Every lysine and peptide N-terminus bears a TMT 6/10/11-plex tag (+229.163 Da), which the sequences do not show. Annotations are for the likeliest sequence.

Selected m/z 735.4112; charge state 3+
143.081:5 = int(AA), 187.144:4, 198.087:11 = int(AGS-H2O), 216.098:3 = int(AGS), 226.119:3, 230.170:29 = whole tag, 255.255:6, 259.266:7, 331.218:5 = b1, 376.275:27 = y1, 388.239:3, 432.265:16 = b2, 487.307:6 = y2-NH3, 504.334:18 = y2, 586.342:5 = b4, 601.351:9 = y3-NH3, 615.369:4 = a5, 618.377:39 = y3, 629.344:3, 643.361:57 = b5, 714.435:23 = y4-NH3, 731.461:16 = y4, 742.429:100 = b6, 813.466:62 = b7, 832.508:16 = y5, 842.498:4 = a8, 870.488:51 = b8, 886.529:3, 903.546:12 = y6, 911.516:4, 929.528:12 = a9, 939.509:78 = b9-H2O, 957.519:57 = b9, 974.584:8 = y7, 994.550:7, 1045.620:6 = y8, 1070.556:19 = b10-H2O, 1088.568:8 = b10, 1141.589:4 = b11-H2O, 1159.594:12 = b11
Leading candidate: TTPGGVAGSMAAAATLNQK
Estimated probability: 0.99
PTMs: only the fixed ones
Chemical formula: C88[13C]8H164N24[15N]2O30S
Calculated monoisotopic mass: 2203.2036 Da
Share of listed intensity explained: 95%
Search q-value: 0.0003
From protein: SMP domain-containing protein (KIW84_061671, A0A9D4W4V1)
Location: 139-157
Neutral mass: 2203.212 Da

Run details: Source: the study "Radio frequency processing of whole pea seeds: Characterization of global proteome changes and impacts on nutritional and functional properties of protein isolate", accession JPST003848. Sample organism: Lathyrus oleraceus subsp. oleraceus. Recorded for this sample: material: seed protein isolate. The proteins had been digested by trypsin. Source instrument: Q Exactive.